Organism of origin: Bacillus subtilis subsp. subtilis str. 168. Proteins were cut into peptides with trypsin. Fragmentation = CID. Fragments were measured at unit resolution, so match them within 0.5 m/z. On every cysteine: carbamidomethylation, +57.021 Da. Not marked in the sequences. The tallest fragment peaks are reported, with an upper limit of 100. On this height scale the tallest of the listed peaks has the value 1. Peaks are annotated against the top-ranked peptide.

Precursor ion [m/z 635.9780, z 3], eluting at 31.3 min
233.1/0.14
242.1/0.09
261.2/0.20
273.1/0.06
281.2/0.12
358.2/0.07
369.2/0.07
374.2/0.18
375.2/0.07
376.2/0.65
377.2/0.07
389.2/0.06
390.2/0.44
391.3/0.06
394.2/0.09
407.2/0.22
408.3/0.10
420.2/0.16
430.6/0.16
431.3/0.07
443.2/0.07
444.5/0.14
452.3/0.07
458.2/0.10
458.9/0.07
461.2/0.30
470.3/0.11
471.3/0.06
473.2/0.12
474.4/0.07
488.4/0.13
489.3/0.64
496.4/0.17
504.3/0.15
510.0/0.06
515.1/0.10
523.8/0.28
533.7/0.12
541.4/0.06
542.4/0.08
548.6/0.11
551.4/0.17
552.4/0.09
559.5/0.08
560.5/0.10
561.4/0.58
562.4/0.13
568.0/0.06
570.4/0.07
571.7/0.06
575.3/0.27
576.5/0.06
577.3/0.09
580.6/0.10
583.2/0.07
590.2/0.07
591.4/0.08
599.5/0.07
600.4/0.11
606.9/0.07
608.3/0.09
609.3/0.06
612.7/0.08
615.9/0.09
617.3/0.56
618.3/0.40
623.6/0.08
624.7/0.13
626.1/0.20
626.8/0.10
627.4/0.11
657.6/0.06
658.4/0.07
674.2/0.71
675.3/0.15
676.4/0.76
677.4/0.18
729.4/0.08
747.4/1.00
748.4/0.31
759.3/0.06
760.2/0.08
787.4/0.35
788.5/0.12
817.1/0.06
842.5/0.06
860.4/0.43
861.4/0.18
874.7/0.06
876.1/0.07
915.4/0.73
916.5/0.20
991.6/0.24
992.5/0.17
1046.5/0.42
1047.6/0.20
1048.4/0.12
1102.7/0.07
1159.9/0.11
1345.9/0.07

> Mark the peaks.
y5 2+ at 281.2, y3-H2O at 358.2, y7 2+ or y10 3+ at 374.2, y3 at 376.2, y3 isotope at 377.2, b6 2+ at 394.2, y8 2+ at 430.6, b7 2+ at 458.2, y9 2+ at 496.4, y4 at 504.3, b8 2+ at 523.8, y10-H2O 2+ at 551.4, y10 2+ at 560.5, y5 at 561.4, y5 isotope at 562.4, b4 at 575.3, b4 isotope at 576.5, b9 2+ at 580.6, b10-H2O 2+ at 606.9, b10 2+ at 615.9, y11 2+ at 617.3, y12-H2O 2+ at 657.6, y6-H2O at 658.4, b5 at 674.2, b5 isotope at 675.3, y6 at 676.4, y6 isotope at 677.4, y7 at 747.4, y7 isotope at 748.4, a6 at 759.3, b6 at 787.4, b6 isotope at 788.5, y8-H2O at 842.5, y8 at 860.4, y8 isotope at 861.4, b7 at 915.4, b7 isotope at 916.5, y9 at 991.6, y9 isotope at 992.5, b8 at 1046.5, b8 isotope at 1047.6

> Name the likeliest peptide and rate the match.
1. RECEVLQMLADGKSNR (prob. 99%)

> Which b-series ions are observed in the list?
b4, b5, b6, b7, b8, b9 and b10.